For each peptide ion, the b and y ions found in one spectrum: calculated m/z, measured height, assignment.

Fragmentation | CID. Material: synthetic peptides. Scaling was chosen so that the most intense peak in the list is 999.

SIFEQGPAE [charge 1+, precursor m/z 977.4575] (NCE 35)
316.1503 : 130 (y3)
348.1918 : 100 (b3)
373.1718 : 400 (y4)
477.2344 : 190 (b4)
501.2303 : 759 (y5)
605.2930 : 480 (b5)
630.2729 : 599 (y6)
662.3144 : 999 (b6)
759.3672 : 130 (b7)
777.3414 : 949 (y7)
830.4043 : 879 (b8)

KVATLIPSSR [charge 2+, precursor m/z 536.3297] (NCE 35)
175.1190 : 80 (y1)
228.1707 : 80 (b2)
299.2078 : 70 (b3)
349.1830 : 20 (y3)
400.2554 : 50 (b4)
422.7480 : 20 (y8++)
446.2358 : 809 (y4)
449.2738 : 20 (b9++)
472.2822 : 30 (y9++)
513.3395 : 230 (b5)
559.3198 : 519 (y5)
626.4236 : 360 (b6)
672.4039 : 310 (y6)
723.4763 : 10 (b7)
773.4516 : 290 (y7)
844.4887 : 999 (y8)
897.5404 : 70 (b9)
943.5571 : 430 (y9)

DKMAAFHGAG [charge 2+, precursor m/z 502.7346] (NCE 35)
204.0979 : 53 (y3)
244.1292 : 315 (b2)
259.1256 : 32 (b5++)
280.1348 : 42 (y6++)
315.6534 : 63 (y7++)
332.6598 : 42 (b6++)
341.1568 : 273 (y4)
375.1697 : 221 (b3)
381.1736 : 105 (y8++)
401.1892 : 252 (b7++)
429.7000 : 505 (b8++)
445.2211 : 715 (y9++)
446.2068 : 305 (b4)
465.2185 : 999 (b9++)
488.2252 : 704 (y5)
517.2439 : 116 (b5)
559.2623 : 315 (y6)
630.2994 : 768 (y7)
664.3123 : 179 (b6)
761.3399 : 894 (y8)
801.3712 : 189 (b7)
858.3927 : 42 (b8)

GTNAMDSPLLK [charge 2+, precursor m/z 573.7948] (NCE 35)
260.1969 : 80 (y2)
273.1194 : 70 (b3)
344.1565 : 360 (b4)
373.2809 : 30 (y3)
437.7388 : 20 (y8++)
470.3337 : 350 (y4)
475.1969 : 360 (b5)
494.7602 : 589 (y9++)
545.2841 : 929 (y10++)
557.3657 : 420 (y5)
590.2239 : 140 (b6)
672.3926 : 949 (y6)
677.2559 : 270 (b7)
774.3087 : 10 (b8)
803.4332 : 999 (y7)
874.4703 : 240 (y8)
887.3928 : 80 (b9)
988.5132 : 100 (y9)
1000.4768 : 290 (b10)

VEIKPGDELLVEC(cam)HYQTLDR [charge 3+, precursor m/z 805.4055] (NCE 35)
342.2024 : 20 (b3)
466.7329 : 10 (y7++)
504.2776 : 20 (y4)
546.7482 : 30 (y8++)
611.2695 : 20 (y9++)
632.3362 : 30 (y5)
660.8037 : 20 (y10++)
661.8638 : 20 (b12++)
717.3457 : 20 (y11++)
739.3985 : 20 (b7)
741.8791 : 20 (b13++)
773.8878 : 80 (y12++)
795.3995 : 100 (y6)
838.4091 : 40 (y13++)
868.4411 : 10 (b8)
891.9402 : 10 (b15++)
924.4332 : 40 (y15++)
932.4584 : 30 (y7)
955.9695 : 20 (b16++)
972.9597 : 999 (y16++)
981.5251 : 20 (b9)
1006.4933 : 10 (b17++)
1037.0071 : 80 (y17++)
1092.4891 : 50 (y8)
1093.5492 : 80 (y18++)
1094.6093 : 40 (b10)
1120.5488 : 80 (b19++)
1193.6776 : 10 (b11)
1221.5317 : 60 (y9)
1320.6001 : 30 (y10)
1322.7202 : 20 (b12)

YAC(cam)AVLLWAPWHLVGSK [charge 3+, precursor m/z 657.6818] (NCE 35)
235.1077 : 60 (b2)
291.1663 : 10 (y3)
395.1384 : 90 (b3)
413.7321 : 10 (y7++)
462.2585 : 170 (y8++)
466.1755 : 30 (b4)
497.7771 : 80 (y9++)
565.2439 : 50 (b5)
590.8167 : 90 (y10++)
640.3777 : 30 (y6)
647.3588 : 60 (y11++)
678.3279 : 30 (b6)
703.9008 : 260 (y12++)
753.4350 : 100 (y13++)
788.9536 : 360 (y14++)
791.4120 : 70 (b7)
869.4503 : 999 (b15++)
904.4874 : 180 (y16++)
923.5098 : 130 (y8)
977.4913 : 30 (b8)
994.5469 : 50 (y9)
1048.5284 : 20 (b9)
1180.6262 : 30 (y10)

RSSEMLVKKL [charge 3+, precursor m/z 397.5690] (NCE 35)
132.1019 : 110 (y1)
244.1404 : 90 (b2)
260.1969 : 180 (y2)
296.1314 : 40 (b5++)
300.7258 : 140 (y5++)
331.1725 : 150 (b3)
352.6734 : 60 (b6++)
366.2460 : 689 (y6++)
388.2918 : 549 (y3)
430.7673 : 20 (y7++)
460.2150 : 779 (b4)
466.2551 : 20 (b8++)
474.2834 : 20 (y8++)
487.3603 : 440 (y4)
517.7994 : 70 (y9++)
530.3026 : 999 (b9++)
591.2555 : 480 (b5)
600.4443 : 220 (y5)
704.3396 : 120 (b6)
731.4848 : 30 (y6)
803.4080 : 70 (b7)
931.5030 : 40 (b8)

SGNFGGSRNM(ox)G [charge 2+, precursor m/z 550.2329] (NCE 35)
223.0747 : 41 (y2)
259.1037 : 155 (b3)
319.1398 : 21 (y6++)
337.1176 : 62 (y3)
406.1721 : 278 (b4)
421.1847 : 41 (y8++)
463.1936 : 113 (b5)
478.2061 : 216 (y9++)
493.2188 : 113 (y4)
506.7169 : 82 (y10++)
512.7169 : 371 (b10++)
520.2150 : 41 (b6)
580.2508 : 134 (y5)
607.2471 : 31 (b7)
637.2722 : 278 (y6)
694.2937 : 999 (y7)
763.3482 : 175 (b8)
841.3621 : 237 (y8)
877.3911 : 62 (b9)

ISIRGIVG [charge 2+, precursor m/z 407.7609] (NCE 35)
175.1077 : 293 (y2)
201.1234 : 120 (b2)
307.7029 : 13 (y6++)
314.2074 : 80 (b3)
320.7107 : 93 (b6++)
345.2133 : 27 (y4)
370.2449 : 999 (b7++)
470.3085 : 80 (b4)
501.3144 : 67 (y5)
527.3300 : 40 (b5)
614.3984 : 320 (y6)
640.4141 : 719 (b6)
701.4304 : 200 (y7)
739.4825 : 67 (b7)

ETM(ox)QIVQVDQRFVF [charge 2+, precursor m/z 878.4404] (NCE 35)
568.3242 : 30 (y4)
619.2756 : 30 (b5)
672.8325 : 110 (b11++)
689.8775 : 20 (y11++)
696.3828 : 40 (y5)
718.3440 : 50 (b6)
746.3666 : 370 (b12++)
763.3952 : 30 (y12++)
795.9009 : 999 (b13++)
811.4097 : 110 (y6)
813.9191 : 10 (y13++)
846.4026 : 70 (b7)
910.4781 : 50 (y7)
945.4710 : 70 (b8)
1038.5367 : 100 (y8)
1060.4979 : 20 (b9)
1137.6051 : 80 (y9)
1188.5565 : 20 (b10)
1250.6892 : 10 (y10)
1344.6576 : 30 (b11)
1491.7261 : 10 (b12)

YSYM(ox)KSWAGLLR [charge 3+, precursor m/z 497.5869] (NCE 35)
175.1190 : 20 (y1)
201.1472 : 20 (y3++)
251.1026 : 110 (b2)
265.1765 : 20 (y5++)
288.2030 : 30 (y2)
358.2161 : 20 (y6++)
388.6678 : 10 (b6++)
401.2871 : 40 (y3)
414.1660 : 70 (b3)
458.3085 : 330 (y4)
465.7796 : 40 (y8++)
481.7075 : 110 (b7++)
517.2260 : 80 (b8++)
529.3456 : 220 (y5)
539.2973 : 120 (y9++)
545.7368 : 20 (b9++)
561.2014 : 40 (b4)
602.2788 : 20 (b10++)
620.8290 : 999 (y10++)
664.3450 : 250 (y11++)
689.2963 : 20 (b5)
715.4250 : 20 (y6)
776.3284 : 20 (b6)
802.4570 : 20 (y7)
930.5519 : 10 (y8)
962.4077 : 20 (b7)